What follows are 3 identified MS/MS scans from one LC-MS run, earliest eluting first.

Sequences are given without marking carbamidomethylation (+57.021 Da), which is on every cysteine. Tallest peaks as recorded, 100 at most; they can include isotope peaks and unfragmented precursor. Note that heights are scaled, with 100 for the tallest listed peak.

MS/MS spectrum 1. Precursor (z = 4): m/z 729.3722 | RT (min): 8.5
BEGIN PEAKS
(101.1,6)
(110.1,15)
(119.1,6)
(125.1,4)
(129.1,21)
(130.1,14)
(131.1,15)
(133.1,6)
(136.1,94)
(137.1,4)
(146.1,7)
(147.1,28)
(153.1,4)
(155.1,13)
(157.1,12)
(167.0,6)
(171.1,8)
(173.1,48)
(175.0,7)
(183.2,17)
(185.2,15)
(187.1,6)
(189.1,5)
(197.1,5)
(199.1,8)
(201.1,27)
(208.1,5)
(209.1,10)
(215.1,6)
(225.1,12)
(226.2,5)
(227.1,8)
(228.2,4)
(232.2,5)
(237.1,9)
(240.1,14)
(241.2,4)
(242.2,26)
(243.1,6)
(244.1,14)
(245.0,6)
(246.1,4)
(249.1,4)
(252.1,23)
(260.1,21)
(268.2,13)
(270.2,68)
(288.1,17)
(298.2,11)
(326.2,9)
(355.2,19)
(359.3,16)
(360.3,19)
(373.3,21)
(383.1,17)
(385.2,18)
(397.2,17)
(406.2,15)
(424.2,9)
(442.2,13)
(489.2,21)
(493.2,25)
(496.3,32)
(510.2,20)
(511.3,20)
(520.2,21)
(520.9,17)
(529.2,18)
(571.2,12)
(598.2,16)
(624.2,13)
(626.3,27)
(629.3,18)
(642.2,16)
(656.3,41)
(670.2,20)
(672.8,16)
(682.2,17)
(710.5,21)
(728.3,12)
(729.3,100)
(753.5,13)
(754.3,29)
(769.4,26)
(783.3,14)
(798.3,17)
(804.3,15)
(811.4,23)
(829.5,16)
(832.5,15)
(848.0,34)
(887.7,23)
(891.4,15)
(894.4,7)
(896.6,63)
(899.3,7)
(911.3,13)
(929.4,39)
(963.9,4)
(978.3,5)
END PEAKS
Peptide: QQSTTLSTLYPSTSSLLTNHQHEGRK 99%
Fragment ions:
| m/z | ion |
|---|---|
| 101.1 | a1 |
| 110.1 | imm H |
| 129.1 | y1-H2O or b2^2 |
| 136.1 | imm Y |
| 147.1 | y1 |
| 326.2 | b3-H2O |
| 360.3 | y3 |
| 489.2 | y4 |
| 626.3 | y5 |
| 642.2 | b6-NH3 |
| 754.3 | y6 |
| 804.3 | y14^2 |
| 848.0 | y15^2 |
| 891.4 | y7 |
| 896.6 | y16^2 |
| 929.4 | y25^3 |

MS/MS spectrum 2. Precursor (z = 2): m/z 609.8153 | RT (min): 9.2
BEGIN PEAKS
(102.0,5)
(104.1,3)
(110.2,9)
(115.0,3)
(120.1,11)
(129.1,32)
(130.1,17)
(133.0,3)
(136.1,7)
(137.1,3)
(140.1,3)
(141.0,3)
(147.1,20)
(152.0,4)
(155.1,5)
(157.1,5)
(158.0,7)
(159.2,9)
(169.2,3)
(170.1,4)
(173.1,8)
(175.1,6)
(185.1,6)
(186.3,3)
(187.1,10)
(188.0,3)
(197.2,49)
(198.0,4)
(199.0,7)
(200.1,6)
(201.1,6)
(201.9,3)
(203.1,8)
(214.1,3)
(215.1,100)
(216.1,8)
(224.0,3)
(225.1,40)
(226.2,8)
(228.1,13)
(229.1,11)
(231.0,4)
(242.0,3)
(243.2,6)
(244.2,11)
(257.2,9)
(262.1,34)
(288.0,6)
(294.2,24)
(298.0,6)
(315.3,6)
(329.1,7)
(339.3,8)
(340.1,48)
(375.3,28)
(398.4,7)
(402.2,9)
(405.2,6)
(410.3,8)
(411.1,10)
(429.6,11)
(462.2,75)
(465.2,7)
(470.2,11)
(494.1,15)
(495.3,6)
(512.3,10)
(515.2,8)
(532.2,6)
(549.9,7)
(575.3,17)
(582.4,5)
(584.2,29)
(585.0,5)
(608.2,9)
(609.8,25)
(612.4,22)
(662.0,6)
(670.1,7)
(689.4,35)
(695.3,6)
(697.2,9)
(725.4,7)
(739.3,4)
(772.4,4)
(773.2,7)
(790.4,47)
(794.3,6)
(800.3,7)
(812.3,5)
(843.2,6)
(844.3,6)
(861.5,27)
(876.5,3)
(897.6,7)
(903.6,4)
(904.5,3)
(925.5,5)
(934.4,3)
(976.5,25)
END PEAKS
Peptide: ELDATNISIDK 99%
Fragment ions:
| m/z | ion |
|---|---|
| 102.0 | a1 |
| 129.1 | y1-H2O |
| 147.1 | y1 |
| 215.1 | a2 |
| 225.1 | b2-H2O |
| 243.2 | b2 |
| 244.2 | y2-H2O |
| 262.1 | y2 |
| 340.1 | b3-H2O |
| 375.3 | y3 |
| 411.1 | b4-H2O |
| 462.2 | y4 |
| 575.3 | y5 |
| 689.4 | y6 |
| 739.3 | b7-H2O |
| 772.4 | y7-H2O |
| 790.4 | y7 |
| 844.3 | b8 |
| 861.5 | y8 |
| 976.5 | y9 |

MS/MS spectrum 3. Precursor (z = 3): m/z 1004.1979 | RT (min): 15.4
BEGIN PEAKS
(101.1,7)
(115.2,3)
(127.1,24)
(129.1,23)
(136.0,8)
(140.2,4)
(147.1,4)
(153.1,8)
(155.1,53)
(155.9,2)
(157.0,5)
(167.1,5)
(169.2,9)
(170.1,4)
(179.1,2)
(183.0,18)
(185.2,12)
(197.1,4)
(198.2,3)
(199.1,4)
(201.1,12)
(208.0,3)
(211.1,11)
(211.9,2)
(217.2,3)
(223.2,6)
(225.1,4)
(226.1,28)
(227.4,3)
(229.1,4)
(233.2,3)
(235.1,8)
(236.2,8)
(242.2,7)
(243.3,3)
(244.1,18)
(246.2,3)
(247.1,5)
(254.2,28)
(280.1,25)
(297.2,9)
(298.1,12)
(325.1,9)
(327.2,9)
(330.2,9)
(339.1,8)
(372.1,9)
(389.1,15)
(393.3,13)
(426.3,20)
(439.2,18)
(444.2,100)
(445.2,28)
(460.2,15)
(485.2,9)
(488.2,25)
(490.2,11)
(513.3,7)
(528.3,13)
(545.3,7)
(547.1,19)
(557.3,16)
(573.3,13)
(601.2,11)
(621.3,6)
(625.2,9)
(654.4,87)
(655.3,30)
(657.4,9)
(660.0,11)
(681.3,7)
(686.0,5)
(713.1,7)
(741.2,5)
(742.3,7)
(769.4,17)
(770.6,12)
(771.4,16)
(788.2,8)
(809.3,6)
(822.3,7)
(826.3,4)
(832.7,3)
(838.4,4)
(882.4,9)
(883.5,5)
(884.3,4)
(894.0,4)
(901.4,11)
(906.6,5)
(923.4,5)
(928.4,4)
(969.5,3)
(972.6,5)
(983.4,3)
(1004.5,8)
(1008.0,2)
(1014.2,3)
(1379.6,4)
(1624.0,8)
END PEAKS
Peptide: GPVYALQDSTDKIPMTNSPLLDPLPSLK 90%
Fragment ions:
| m/z | ion |
|---|---|
| 127.1 | a2 |
| 129.1 | y1-H2O |
| 136.0 | imm Y |
| 147.1 | y1 |
| 155.1 | b2 |
| 226.1 | a3 |
| 236.2 | b3-H2O |
| 242.2 | y2-H2O |
| 254.2 | b3 |
| 330.2 | y3-NH3 |
| 426.3 | y4-H2O |
| 444.2 | y4 |
| 445.2 | y4+i |
| 460.2 | a5 |
| 488.2 | b5 |
| 547.1 | y10^2 |
| 557.3 | y5 |
| 573.3 | a6 |
| 601.2 | b6 |
| 654.4 | y6 |
| 655.3 | y6+i |
| 769.4 | y7 |
| 882.4 | y8 |
| 883.5 | y8+i |

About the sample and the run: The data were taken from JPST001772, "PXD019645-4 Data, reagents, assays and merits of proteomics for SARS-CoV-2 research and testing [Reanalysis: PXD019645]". Digestion: trypsin. What were the spectra measured on? Orbitrap Fusion Lumos. Fragment masses are of low resolution, good to about 0.5 m/z.